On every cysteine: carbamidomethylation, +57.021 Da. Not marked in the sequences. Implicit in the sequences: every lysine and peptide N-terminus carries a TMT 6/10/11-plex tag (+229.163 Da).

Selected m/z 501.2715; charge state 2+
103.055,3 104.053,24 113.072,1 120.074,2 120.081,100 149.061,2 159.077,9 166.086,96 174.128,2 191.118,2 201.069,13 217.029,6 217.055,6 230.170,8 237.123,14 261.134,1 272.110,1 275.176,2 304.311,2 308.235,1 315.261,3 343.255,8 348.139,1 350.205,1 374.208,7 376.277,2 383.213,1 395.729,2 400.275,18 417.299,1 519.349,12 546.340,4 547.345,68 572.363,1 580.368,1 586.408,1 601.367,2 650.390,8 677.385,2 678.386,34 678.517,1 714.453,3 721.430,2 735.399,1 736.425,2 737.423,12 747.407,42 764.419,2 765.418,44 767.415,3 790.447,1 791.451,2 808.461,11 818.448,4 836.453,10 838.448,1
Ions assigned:
mz,ion
166.086,y1 +F
237.123,y2 +A
343.255,b1 +L
400.275,b2 +G
547.345,b3 +F
678.386,b4 +M
765.418,b5 +S
836.453,b6 +A
747.407,b5-H2O
818.448,b6-H2O
315.261,a1
519.349,a3
650.390,a4
737.423,a5
808.461,a6
159.077,internal-SA
104.053,immonium M
120.081,immonium F
230.170,intact tag
Top candidate: LGFMSAF (prob. 0.98)
Elemental formula: C45[13C]4H73N8[15N]O11S; Bond coverage: 6 of 6; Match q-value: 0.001; Protein's organism: Rattus norvegicus; Specificity: one end was not made by the enzyme

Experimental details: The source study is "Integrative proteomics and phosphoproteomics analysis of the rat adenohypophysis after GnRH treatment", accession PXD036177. The sample comes from Rattus norvegicus. Sample conditions: material: adenohypophysis; multiplexed conditions: negative control and GnRH (gonadorelin) treated. Enzymatic digestion was performed using trypsin. Fragment spectra were generated by HCD and measured on Q Exactive HF.